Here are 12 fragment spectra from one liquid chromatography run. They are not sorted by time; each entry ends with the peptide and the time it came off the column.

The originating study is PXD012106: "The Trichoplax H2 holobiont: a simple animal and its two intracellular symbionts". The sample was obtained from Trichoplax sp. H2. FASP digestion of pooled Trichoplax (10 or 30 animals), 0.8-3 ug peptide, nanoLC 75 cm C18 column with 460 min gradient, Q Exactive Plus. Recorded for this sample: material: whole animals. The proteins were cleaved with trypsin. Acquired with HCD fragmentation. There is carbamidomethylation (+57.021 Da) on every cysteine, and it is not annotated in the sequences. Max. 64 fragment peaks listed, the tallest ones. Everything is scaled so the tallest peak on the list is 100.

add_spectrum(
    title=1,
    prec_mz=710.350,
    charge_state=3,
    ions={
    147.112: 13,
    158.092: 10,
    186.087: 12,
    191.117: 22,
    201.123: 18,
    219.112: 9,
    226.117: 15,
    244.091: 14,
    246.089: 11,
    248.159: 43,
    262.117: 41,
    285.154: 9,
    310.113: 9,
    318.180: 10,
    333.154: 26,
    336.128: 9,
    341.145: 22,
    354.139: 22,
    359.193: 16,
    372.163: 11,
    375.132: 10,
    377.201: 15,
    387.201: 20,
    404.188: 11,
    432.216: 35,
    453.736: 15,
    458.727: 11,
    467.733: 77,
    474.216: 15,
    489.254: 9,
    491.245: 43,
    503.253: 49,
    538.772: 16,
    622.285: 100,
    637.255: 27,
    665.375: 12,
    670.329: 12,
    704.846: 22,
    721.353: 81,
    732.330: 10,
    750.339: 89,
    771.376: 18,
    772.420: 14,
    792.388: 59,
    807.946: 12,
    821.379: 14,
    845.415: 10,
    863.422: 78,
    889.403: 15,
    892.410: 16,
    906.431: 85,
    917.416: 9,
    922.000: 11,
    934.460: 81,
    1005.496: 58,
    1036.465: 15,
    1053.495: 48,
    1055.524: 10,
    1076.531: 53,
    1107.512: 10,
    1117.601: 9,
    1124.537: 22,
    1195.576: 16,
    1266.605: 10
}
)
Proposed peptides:
- DTHPADLLAAAFNAVMNETK (99%)
Identified fragments: y(5) = 622.285, b(7) = 750.339, y(8) = 906.431, y(6) = 721.353, b(9) = 934.460, b(8) = 863.422, b(9)++ = 467.733, y(7) = 792.388, b(10) = 1005.496, b(11) = 1076.531, b(10)++ = 503.253, y(9) = 1053.495, y(4) = 491.245, y(2) = 248.159, internal-FN = 262.117, b(8)++ = 432.216, b(6) = 637.255, internal-AFN = 333.154, b(14)++ = 704.846, b(3) = 354.139, internal-AF-CO = 191.117, y(10) = 1124.537, y(3)-H2O = 359.193, b(11)++ = 538.772, y(11) = 1195.576, y(8)-NH3 = 889.403, y(3) = 377.201, y(4)-NH3 = 474.216, y(9)-NH3 = 1036.465, internal-NE = 244.091, y(1) = 147.112, internal-NA = 186.087, b(9)-H2O++ = 458.727, internal-MN = 246.089, internal-NA-CO = 158.092, b(7)-H2O = 732.330, internal-MNE = 375.132, y(10)-NH3 = 1107.512, y(12) = 1266.605, b(8)-H2O = 845.415, internal-AF = 219.112, internal-NAV = 285.154, b(3)-H2O = 336.128
Probably co-isolated: FSHLGQTPQDIADVIVALM[+15.9949]KEEKPR [z=4] - b(3) = 372.163, b(6) = 670.329, b(7) = 771.376, y(9) = 1117.601
Retention time: 419.1 min

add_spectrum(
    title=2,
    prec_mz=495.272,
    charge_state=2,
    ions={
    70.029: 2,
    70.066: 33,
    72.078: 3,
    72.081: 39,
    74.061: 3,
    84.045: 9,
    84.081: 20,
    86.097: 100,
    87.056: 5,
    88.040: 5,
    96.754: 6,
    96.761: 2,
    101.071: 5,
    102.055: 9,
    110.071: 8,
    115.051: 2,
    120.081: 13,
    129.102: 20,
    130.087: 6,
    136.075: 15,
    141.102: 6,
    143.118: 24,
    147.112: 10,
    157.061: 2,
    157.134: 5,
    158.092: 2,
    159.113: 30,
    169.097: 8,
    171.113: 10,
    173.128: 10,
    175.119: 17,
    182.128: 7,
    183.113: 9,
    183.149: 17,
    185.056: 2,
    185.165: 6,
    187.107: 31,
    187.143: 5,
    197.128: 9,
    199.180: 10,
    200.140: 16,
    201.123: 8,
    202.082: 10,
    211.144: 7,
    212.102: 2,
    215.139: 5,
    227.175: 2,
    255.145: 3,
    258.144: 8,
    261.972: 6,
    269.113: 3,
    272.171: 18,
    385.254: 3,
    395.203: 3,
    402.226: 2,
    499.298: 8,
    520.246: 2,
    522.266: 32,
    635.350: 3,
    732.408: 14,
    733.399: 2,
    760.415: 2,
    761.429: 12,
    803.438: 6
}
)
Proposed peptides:
- SVAPIPYSR (98%)
Identified fragments: immonium L/I = 86.097, immonium V = 72.081, immonium P = 70.066, y(4) = 522.266, b(2) = 187.107, a(2) = 159.113, internal-VA-CO = 143.118, internal-PI-CO = 183.149, y(1) = 175.119, immonium Y = 136.075, y(6) = 732.408, internal-VA = 171.113, b(3) = 258.144, b(2)-H2O = 169.097, internal-PI = 211.144, y(7) = 803.438, y(5) = 635.350, y(7)++ = 402.226, y(1)-NH3 = 158.092
Retention time: 113.4 min

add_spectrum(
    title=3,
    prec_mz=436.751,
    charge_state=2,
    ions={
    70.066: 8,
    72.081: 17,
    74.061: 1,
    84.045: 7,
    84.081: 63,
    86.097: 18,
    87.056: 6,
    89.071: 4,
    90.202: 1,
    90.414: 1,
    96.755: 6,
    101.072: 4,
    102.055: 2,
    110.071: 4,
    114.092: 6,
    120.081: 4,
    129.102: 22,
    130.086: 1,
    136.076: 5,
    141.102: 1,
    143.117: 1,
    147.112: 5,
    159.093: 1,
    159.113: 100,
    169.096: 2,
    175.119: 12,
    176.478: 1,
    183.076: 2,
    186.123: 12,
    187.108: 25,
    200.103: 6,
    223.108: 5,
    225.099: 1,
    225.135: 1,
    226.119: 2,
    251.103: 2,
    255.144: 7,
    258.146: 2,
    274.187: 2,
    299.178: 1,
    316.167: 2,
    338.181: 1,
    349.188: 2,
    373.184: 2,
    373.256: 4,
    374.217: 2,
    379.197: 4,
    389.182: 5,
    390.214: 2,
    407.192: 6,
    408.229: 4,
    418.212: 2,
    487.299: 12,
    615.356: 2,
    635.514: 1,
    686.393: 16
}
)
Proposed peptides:
- SVAQNVVR (99%)
Identified fragments: a(2) = 159.113, b(2) = 187.108, immonium V = 72.081, y(6) = 686.393, y(4) = 487.299, y(1) = 175.119, immonium Q-NH3 = 84.045, immonium N = 87.056, internal-AQ = 200.103, immonium Q = 101.072, y(3) = 373.256, y(2) = 274.187, b(2)-H2O = 169.096, b(3) = 258.146, y(5) = 615.356
Retention time: 52.5 min

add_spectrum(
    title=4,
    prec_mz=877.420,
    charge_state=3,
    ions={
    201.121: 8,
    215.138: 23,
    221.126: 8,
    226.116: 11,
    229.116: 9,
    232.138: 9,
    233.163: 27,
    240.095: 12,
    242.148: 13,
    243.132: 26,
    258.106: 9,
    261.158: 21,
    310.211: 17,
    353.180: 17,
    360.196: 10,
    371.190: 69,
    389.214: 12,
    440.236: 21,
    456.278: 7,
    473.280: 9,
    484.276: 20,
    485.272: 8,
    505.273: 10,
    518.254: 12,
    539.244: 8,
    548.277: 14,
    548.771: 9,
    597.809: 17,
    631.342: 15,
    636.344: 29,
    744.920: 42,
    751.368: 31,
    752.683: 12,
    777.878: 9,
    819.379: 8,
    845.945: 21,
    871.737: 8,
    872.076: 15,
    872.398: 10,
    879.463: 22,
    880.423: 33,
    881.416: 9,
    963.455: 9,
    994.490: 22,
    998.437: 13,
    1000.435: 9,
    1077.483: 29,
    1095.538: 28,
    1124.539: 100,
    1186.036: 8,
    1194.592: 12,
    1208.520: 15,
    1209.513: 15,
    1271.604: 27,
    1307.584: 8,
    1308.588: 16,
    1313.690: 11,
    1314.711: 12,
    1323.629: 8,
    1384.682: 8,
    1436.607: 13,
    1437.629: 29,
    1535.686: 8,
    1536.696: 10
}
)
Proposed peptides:
- LFDTDRVDDMVEVTDKDYLQGR (99%)
Identified fragments: y(6) = 751.368, y(5) = 636.344, b(9) = 1077.483, y(9) = 1095.538, a(2) = 233.163, y(7) = 879.463, y(8) = 994.490, b(2) = 261.158, y(7)++ = 440.236, y(10)++ = 597.809, b(10) M+1 = 1209.513, prec-NH3+++ M+1 = 872.076, b(10) = 1208.520, y(9)++ = 548.277, y(10) = 1194.592, b(13) M+1 = 1536.696, y(3) = 360.196, y(2) = 232.138, y(4) = 473.280, prec-NH3+++ = 871.737, b(11) = 1307.584, b(9)++ = 539.244, b(13) = 1535.686
Probably co-isolated: IEQLFPFPYDMVQK [z=2] - b(2) = 243.132, b(3) = 371.190, b(4) = 484.276, b(5) = 631.342, y(7) = 880.423, y(9) = 1124.539, y(10) = 1271.604, y(11) = 1384.682
Retention time: 397.8 min

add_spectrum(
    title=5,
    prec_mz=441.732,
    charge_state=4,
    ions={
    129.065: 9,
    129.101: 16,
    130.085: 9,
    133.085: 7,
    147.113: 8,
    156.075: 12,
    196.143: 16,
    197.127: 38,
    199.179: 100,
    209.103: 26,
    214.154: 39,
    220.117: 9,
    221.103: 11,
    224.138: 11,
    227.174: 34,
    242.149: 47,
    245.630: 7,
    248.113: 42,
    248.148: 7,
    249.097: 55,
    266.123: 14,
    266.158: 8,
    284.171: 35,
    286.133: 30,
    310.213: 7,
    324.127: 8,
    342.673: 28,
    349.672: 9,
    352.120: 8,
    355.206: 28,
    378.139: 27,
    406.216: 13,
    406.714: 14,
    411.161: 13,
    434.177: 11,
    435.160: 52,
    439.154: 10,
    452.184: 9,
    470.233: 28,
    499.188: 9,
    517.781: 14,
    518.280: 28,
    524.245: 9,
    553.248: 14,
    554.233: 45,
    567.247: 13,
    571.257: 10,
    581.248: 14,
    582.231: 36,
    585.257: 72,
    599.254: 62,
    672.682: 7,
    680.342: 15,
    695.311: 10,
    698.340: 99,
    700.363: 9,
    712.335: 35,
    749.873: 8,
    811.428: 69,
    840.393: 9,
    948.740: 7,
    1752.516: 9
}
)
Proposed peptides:
- QHEGFLQILLDDAHK (99%)
Identified fragments: internal-IL-CO = 199.179, y(6) = 698.340, y(5) = 585.257, y(7) = 811.428, b(5) = 599.254, b(2)-NH3 = 249.097, b(4)-NH3 = 435.160, internal-LQ = 242.149, b(2)-H2O = 248.113, internal-LQ-CO = 214.154, b(5)-NH3 = 582.231, y(2) = 284.171, b(6) = 712.335, internal-IL = 227.174, y(4) = 470.233, y(3) = 355.206, y(9)-NH3++ = 518.280, b(3)-NH3 = 378.139, internal-AH = 209.103, y(1)-H2O = 129.101, b(2) = 266.123, y(9)-H2O++ = 517.781, b(5)-H2O = 581.248, y(5)-H2O = 567.247, y(7)++ = 406.216, b(4)-H2O = 434.177, b(6)-NH3 = 695.311, internal-DDAH = 439.154, a(5) = 571.257, b(7) = 840.393, y(1)-NH3 = 130.085, b(4) = 452.184, y(6)++ = 349.672, y(2)-H2O = 266.158, internal-HEG = 324.127, y(1) = 147.113
Retention time: 414.2 min

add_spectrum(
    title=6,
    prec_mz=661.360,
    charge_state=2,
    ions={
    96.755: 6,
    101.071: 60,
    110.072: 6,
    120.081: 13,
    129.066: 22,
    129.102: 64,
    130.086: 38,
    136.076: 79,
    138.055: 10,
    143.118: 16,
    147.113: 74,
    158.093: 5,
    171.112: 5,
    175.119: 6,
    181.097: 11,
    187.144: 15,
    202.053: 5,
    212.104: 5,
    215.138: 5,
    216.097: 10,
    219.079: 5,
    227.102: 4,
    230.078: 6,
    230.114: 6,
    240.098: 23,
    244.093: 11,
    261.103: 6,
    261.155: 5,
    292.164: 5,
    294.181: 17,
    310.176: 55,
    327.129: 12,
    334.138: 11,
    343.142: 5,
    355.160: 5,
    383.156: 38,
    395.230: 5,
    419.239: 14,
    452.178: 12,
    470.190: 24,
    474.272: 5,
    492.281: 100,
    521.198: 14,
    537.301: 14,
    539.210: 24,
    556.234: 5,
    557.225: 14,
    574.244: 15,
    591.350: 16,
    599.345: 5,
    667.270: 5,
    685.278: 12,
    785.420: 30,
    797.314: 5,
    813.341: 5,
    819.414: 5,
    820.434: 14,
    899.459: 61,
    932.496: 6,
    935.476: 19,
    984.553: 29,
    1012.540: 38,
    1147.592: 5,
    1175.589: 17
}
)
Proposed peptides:
- RLEVTADNLYK (99%)
Identified fragments: immonium Y = 136.076, y(1) = 147.113, y(1)-H2O = 129.102, b(8) = 899.459, y(2) = 310.176, y(1)-NH3 = 130.086, b(9) = 1012.540, b(7) = 785.420, a(9) = 984.553, b(10) = 1175.589, y(4) = 537.301, y(2)-H2O = 292.164, y(10)-H2O = 1147.592, b(5) = 599.345
Retention time: 108.4 min

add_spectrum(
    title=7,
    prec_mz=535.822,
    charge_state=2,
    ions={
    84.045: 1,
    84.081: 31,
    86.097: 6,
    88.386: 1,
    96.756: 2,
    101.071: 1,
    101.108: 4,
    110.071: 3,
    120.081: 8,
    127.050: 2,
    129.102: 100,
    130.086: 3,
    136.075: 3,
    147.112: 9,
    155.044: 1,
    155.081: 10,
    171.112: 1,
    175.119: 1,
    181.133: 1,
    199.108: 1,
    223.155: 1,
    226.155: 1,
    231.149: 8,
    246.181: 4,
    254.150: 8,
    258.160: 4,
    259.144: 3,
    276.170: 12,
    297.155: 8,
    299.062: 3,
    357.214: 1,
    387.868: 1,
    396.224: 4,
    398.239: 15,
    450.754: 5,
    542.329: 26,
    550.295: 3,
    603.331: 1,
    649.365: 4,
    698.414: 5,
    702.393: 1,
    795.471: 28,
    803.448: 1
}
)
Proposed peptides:
- KFPGVPAQVK (99%)
Identified fragments: y(1)-H2O = 129.102, immonium K-NH3 = 84.081, y(8) = 795.471, y(5) = 542.329, y(8)++ = 398.239, b(2) = 276.170, y(1) = 147.112, internal-PAQ = 297.155, internal-PGV = 254.150, immonium F = 120.081, y(7) = 698.414, b(2)-H2O = 258.160, y(2) = 246.181, internal-VPAQ = 396.224, a(1) = 101.108, y(1)-NH3 = 130.086, internal-PGVPAQ = 550.295, b(2)-NH3 = 259.144, immonium Q-NH3 = 84.045, y(3)-NH3 = 357.214, immonium Q = 101.071
Retention time: 88.6 min

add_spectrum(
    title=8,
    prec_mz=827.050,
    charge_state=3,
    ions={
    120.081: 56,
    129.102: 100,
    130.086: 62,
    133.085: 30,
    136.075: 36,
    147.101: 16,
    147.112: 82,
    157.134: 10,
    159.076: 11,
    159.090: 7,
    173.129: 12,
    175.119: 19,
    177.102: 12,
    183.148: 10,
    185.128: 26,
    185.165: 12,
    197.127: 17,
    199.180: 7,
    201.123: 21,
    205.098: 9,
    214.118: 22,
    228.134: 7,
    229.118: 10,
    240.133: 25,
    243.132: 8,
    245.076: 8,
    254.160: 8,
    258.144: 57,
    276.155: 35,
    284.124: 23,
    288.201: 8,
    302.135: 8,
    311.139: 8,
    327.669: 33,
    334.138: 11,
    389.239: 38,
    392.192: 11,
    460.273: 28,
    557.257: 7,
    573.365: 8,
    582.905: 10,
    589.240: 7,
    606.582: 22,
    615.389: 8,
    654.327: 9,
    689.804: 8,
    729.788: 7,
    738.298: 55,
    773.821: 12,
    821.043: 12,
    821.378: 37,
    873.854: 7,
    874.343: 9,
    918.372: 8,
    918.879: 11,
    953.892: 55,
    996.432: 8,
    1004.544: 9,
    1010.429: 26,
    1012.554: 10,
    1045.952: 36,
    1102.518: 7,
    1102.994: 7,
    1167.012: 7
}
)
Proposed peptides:
- RPERDEWGSCSDAMSAALALEK (99%)
Identified fragments: y(1)-H2O = 129.102, y(1) = 147.112, y(1)-NH3 = 130.086, y(2)-H2O = 258.144, b(17)++ = 953.892, b(12)++ = 738.298, y(3) = 389.239, prec-NH3+++ = 821.378, b(19)++ = 1045.952, y(2) = 276.155, b(5)++ = 327.669, y(4) = 460.273, internal-AL = 185.128, b(18)++ = 1010.429, prec-H2O+++ = 821.043, b(13)++ = 773.821, b(16)++ M+1 = 918.879, internal-SA = 159.076, b(6)++ = 392.192, internal-AL-CO = 157.134, b(5) = 654.327, b(15)-NH3++ = 874.343, y(10) = 1004.544, b(2) = 254.160, internal-LE = 243.132, y(5) = 573.365, internal-DE = 245.076, b(16)++ = 918.372, immonium W = 159.090, b(12)-NH3++ = 729.788, b(9)++ = 557.257, b(15)-H2O++ = 873.854, b(21)++ = 1167.012
Retention time: 390.9 min

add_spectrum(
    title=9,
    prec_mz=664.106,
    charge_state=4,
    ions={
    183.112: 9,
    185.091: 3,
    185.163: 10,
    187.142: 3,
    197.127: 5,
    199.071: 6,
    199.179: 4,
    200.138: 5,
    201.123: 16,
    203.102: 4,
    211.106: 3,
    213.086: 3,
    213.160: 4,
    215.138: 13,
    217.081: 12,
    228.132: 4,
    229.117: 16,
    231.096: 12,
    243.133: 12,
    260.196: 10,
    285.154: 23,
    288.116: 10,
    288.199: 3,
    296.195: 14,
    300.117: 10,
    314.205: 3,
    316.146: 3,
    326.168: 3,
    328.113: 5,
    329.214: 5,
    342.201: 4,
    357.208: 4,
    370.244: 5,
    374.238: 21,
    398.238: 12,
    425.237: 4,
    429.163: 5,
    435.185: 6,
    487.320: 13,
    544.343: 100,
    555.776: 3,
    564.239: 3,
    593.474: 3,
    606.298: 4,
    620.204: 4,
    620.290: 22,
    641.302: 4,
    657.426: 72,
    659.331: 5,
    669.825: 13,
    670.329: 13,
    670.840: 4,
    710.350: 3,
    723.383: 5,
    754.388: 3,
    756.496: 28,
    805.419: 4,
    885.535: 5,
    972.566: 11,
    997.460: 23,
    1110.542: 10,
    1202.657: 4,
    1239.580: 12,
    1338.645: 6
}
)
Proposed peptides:
- SAEFFKDTAIEVLTESEVIGLNIK (98%)
Identified fragments: y(5) = 544.343, y(6) = 657.426, y(7) = 756.496, b(9) = 997.460, internal-GLN = 285.154, b(11)++ = 620.290, y(3) = 374.238, internal-EV-CO = 201.123, internal-EV = 229.117, internal-VLT-H2O = 296.195, y(4) = 487.320, b(12)++ M+1 = 670.329, b(12)++ = 669.825, internal-LT = 215.138, internal-IGLN = 398.238, internal-DT = 217.081, b(11) = 1239.580, internal-TE = 231.096, internal-IE = 243.133, y(9) = 972.566, internal-VL-CO = 185.163, b(3) = 288.116, y(2) = 260.196, b(10) = 1110.542, internal-DT-H2O = 199.071, b(12) = 1338.645, b(4) = 435.185, internal-LT-H2O = 197.127, internal-LN-CO = 200.138, y(6)++ = 329.214, y(8) = 885.535, internal-IEV = 342.201, y(11) = 1202.657, internal-LN = 228.132, y(3)-NH3 = 357.208, internal-VL = 213.160, internal-TE-CO = 203.102, b(6) = 710.350, internal-EV-H2O = 211.106, b(10)++ = 555.776, internal-TE-H2O = 213.086, internal-LT-CO = 187.142, internal-VLT = 314.205, b(5)-H2O = 564.239, internal-SEV = 316.146
Retention time: 419.5 min

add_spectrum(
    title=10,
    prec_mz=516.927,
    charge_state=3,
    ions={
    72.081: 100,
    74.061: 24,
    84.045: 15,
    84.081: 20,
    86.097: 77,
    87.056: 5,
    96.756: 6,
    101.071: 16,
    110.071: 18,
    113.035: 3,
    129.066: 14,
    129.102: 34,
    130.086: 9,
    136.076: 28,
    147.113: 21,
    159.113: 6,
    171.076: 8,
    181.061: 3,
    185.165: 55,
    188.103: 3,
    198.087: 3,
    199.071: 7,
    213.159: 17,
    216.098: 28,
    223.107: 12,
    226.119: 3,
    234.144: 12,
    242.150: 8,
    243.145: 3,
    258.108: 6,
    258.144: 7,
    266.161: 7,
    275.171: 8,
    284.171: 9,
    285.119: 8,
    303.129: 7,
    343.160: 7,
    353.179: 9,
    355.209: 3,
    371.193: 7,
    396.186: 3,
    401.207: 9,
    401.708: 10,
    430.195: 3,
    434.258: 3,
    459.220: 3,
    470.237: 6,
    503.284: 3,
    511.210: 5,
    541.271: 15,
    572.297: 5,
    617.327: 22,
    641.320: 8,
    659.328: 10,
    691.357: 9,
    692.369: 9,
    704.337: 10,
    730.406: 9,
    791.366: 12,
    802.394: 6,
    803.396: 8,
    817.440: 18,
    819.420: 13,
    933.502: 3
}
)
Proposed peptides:
- NKTDISVSYADAHK (99%)
Identified fragments: immonium V = 72.081, immonium L/I = 86.097, y(1)-H2O = 129.102, immonium Y = 136.076, y(1)++ = 74.061, y(1) = 147.113, immonium K-NH3 = 84.081, immonium H = 110.071, y(5) = 541.271, y(7) = 791.366, y(6) = 704.337, b(6) = 659.328, y(1)-NH3 = 130.086, y(2) = 284.171, b(6)-H2O = 641.320, b(7)-NH3++ = 371.193, y(2)-H2O = 266.161, y(4) = 470.237, internal-ADA = 258.108, a(1) = 87.056, b(5) = 572.297, y(3) = 355.209, b(4) = 459.220, b(2) = 243.145, y(7)++ = 396.186, b(2)-NH3 = 226.119
Retention time: 56.7 min

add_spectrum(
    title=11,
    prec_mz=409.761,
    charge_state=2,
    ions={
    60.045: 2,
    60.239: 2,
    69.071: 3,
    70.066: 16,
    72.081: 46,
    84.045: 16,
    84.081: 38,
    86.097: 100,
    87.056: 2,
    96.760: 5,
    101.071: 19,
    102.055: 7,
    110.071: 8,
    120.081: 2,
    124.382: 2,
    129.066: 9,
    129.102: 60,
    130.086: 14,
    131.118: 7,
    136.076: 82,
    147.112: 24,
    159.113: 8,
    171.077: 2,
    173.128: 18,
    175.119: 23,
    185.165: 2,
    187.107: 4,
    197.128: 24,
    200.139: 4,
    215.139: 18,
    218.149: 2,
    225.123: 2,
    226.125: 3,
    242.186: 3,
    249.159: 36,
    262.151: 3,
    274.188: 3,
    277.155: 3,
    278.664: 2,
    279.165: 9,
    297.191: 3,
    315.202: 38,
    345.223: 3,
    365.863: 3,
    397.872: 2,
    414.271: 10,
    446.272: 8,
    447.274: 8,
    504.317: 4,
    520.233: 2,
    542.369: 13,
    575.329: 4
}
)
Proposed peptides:
- YLKVPAK (99%)
Identified fragments: immonium L/I = 86.097, immonium Y = 136.076, y(1)-H2O = 129.102, immonium V = 72.081, immonium K-NH3 = 84.081, y(3) = 315.202, a(2) = 249.159, internal-VP = 197.128, y(1) = 147.112, immonium P = 70.066, y(1)-NH3 = 130.086, y(5) = 542.369, y(4) = 414.271, b(4) = 504.317, y(2)-H2O = 200.139, y(3)-H2O = 297.191, internal-LK = 242.186, b(2) = 277.155, y(2) = 218.149
Retention time: 50.8 min

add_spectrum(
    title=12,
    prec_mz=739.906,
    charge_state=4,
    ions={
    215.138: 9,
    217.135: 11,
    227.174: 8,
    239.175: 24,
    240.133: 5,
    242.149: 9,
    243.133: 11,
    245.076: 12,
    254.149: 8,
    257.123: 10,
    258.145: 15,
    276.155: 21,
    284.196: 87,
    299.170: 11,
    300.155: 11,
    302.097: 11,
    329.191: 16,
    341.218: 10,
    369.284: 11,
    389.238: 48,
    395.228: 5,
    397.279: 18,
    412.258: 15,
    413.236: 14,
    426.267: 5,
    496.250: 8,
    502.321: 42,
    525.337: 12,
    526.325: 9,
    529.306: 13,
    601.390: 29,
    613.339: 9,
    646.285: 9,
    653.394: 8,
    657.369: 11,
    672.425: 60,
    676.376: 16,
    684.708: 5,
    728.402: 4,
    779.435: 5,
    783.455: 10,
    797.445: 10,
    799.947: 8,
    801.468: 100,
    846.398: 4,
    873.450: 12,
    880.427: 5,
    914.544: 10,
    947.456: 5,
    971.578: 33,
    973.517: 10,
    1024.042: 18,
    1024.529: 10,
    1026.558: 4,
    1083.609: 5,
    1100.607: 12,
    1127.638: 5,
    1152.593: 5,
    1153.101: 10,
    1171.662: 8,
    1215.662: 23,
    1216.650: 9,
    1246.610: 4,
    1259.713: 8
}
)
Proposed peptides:
- VAIIGAGASGLTSLKECLDEGIEAVILEK (99%)
Identified fragments: y(7) = 801.468, b(3) = 284.196, y(6) = 672.425, y(3) = 389.238, y(4) = 502.321, y(9) = 971.578, y(5) = 601.390, y(2) = 276.155, b(4) = 397.279, y(2)-H2O = 258.145, internal-IEAV = 413.236, b(6) = 525.337, y(10) = 1100.607, y(15)++ = 873.450, internal-DE = 245.076, a(4) = 369.284, internal-EGI = 300.155, internal-IGAG = 299.170, internal-DEG = 302.097, internal-IE = 243.133, y(17)++ = 973.517, y(8) = 914.544, internal-GAGA = 257.123, b(10) = 797.445, y(21)++ M+1 = 1153.101, y(7)-H2O = 783.455, internal-LT = 215.138, internal-IGA = 242.149, b(8) = 653.394, internal-II = 227.174, y(21)++ = 1152.593, b(10)-H2O = 779.435
Retention time: 419.0 min